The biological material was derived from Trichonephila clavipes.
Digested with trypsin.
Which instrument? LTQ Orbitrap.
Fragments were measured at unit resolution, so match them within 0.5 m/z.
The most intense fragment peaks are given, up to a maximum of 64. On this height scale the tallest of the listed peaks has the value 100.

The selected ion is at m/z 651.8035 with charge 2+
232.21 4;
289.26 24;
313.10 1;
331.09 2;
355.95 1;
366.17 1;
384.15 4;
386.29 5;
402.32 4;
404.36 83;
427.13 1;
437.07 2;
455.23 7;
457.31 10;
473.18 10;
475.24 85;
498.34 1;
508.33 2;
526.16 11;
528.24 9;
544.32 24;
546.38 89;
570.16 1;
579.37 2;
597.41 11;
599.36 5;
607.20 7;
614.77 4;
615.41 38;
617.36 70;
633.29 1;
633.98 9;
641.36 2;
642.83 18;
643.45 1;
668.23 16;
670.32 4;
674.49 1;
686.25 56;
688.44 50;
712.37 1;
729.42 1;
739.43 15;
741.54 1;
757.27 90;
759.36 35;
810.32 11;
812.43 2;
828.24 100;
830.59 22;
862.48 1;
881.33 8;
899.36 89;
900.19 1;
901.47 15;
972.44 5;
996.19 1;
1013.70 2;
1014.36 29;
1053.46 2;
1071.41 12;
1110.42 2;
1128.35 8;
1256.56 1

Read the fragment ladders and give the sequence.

For precursor m/z 651.8035 and charge 2+: neutral mass 1301.592 Da.

Take water plus a proton (19.018) as the start and read the y series from the C-terminus:
y(n) 289.26: +270.24 = a gap consistent with N + R
y(n) 404.36: +115.10 = D
y(n) 475.24: +70.88 = A
y(n) 546.38: +71.14 = A
y(n) 617.36: +70.98 = A
y(n) 688.44: +71.08 = A
y(n) 759.36: +70.92 = A
y(n) 830.59: +71.23 = A
y(n) 901.47: +70.88 = A
y(n) 972.44: +70.97 = A
Delta (MH+ - last y): 330.16 = unidentified residues

The b series goes from the N-terminus, and its starting value is a proton (1.007):
b(n) 402.32: +401.31 = unidentified residues
b(n) 473.18: +70.86 = A
b(n) 544.32: +71.14 = A
b(n) 615.41: +71.09 = A
b(n) 686.25: +70.84 = A
b(n) 757.27: +71.02 = A
b(n) 828.24: +70.97 = A
b(n) 899.36: +71.12 = A
b(n) 1014.36: +115.00 = D
b(n) 1071.41: +57.05 = G
b(n) 1128.35: +56.94 = G
Remaining mass between the last b ion and MH+ - H2O: 156.24 = R

From these steps alone: <gap 330.16>AAAAAAAADGGR.

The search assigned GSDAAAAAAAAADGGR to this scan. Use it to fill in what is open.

The gap of 330.16 is GSDA, calculated 330.118.
Peptide mass: 1301.596 Da (calculated).

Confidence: high
Fragment ions:
- y3, 289.26
- y4, 404.36
- y5, 475.24
- y6, 546.38
- y7, 617.36
- y8, 688.44
- y9, 759.36
- y10, 830.59
- y11, 901.47
- y12, 972.44
- b5, 402.32
- b6, 473.18
- b7, 544.32
- b8, 615.41
- b9, 686.25
- b10, 757.27
- b11, 828.24
- b12, 899.36
- b13, 1014.36
- b14, 1071.41
- b15, 1128.35
- y4-H2O, 386.29
- y5-H2O, 457.31
- y6-H2O, 528.24
- y7-H2O, 599.36
- y8-H2O, 670.32
- b5-H2O, 384.15
- b6-H2O, 455.23
- b7-H2O, 526.16
- b8-H2O, 597.41
- b9-H2O, 668.23
- b10-H2O, 739.43
- b11-H2O, 810.32
- b12-H2O, 881.33
- b15-H2O, 1110.42
- parent-H2O++, 642.83
- b12 13C, 900.19